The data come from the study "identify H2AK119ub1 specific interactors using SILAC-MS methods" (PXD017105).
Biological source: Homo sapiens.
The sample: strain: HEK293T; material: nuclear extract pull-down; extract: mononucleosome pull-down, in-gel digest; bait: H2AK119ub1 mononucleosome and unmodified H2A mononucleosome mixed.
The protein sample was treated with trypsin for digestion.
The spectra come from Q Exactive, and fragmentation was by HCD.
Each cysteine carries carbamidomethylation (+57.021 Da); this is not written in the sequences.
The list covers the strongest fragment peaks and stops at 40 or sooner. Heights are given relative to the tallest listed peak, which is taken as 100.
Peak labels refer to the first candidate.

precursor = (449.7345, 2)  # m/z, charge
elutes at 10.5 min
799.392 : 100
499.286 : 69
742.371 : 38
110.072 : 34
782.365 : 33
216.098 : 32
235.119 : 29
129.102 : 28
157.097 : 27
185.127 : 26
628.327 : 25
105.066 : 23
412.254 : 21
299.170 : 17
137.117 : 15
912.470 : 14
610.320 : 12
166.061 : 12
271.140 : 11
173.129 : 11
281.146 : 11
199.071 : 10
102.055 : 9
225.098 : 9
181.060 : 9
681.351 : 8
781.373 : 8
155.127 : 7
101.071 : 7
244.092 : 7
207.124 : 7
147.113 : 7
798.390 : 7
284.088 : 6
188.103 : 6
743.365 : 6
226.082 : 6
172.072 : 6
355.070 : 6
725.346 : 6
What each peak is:
mz,ion
185.127,y1 +R(+10)
299.170,y2 +N
412.254,y3 +L
499.286,y4 +S
628.327,y5 +E
742.371,y6 +N
799.392,y7 +G
157.097,b2 +VG
271.140,b3 +N
610.320,y5-H2O
725.346,y6-NH3
782.365,y7-NH3
129.102,a2
172.072,internal GN
216.098,internal NE-CO
226.082,internal NE-H2O
244.092,internal NE
102.055,immonium E
Ranked matches:
- VGNESLNR(+10), 99%
Mods: a heavy SILAC label on R8 | Monoisotopic mass: 897.4544 Da | Error: +0.1 ppm | Cleavages seen: 7 of 7 | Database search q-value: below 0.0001 | Protein: DNA-directed RNA polymerase I subunit RPA49 (POLR1E, Q9GZS1) | Residues: 159-166 | Residues the ladder does not order: none